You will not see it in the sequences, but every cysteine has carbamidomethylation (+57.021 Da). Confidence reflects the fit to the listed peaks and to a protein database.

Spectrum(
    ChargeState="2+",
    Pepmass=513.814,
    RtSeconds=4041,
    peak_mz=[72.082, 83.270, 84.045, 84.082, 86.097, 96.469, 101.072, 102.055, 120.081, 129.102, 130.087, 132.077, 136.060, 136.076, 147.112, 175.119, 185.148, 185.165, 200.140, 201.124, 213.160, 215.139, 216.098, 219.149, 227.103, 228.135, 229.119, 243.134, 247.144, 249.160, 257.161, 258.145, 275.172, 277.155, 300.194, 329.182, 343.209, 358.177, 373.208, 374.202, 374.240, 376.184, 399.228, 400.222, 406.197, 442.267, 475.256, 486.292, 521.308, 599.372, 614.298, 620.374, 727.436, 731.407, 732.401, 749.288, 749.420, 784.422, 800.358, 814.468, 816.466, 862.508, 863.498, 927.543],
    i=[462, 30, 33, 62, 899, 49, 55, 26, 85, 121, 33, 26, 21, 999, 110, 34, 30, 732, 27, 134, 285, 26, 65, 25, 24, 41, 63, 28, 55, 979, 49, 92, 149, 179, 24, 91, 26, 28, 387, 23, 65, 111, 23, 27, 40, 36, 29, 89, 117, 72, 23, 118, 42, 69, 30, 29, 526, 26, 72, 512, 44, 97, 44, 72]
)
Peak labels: y1 +K (147.112), y3 +PE (373.208), y4 +L (486.292), y5 +L (599.372), y6 +Q (727.436), y7 +S (814.468), y8 +L (927.543), b2 +VL (213.160), b3 +S (300.194), y1-H2O (129.102), y1-NH3 (130.087), y2-H2O (258.145), y7-NH3(2+) (399.228), b8-H2O (862.508), a2 (185.165), int(LS) (201.124), int(SQ) (216.098), int(PE) (227.103), int(LSQ) (329.182), int(LSQL) (442.267), immonium V (72.082), immonium E-H2O (84.045), immonium K-NH3 (84.082), immonium L/I (86.097), immonium Q (101.072), immonium E (102.055)
Assignment: VLSQLLPEK
Estimated probability: 0.99
Formula: C47H83N11O14
Matched intensity: 51%
Cleavages seen: 7 of 8
Species: Pristionchus pacificus
Measured neutral mass: 1025.613 Da
Stretches of unproven order: P7-E8
Looks chimeric with: YIEVFVQK, charge 2, m/z 513.29; its peaks: y2 (275.172), b2 (277.155), y3 (374.240), b3 (406.197), y4 (521.308), y5 (620.374), y6 (749.420)

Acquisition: Organisms in this study: Caenorhabditis briggsae and Pristionchus pacificus. enzyme=trypsin. Mass spectrometer Q Exactive Plus, fragmentation HCD.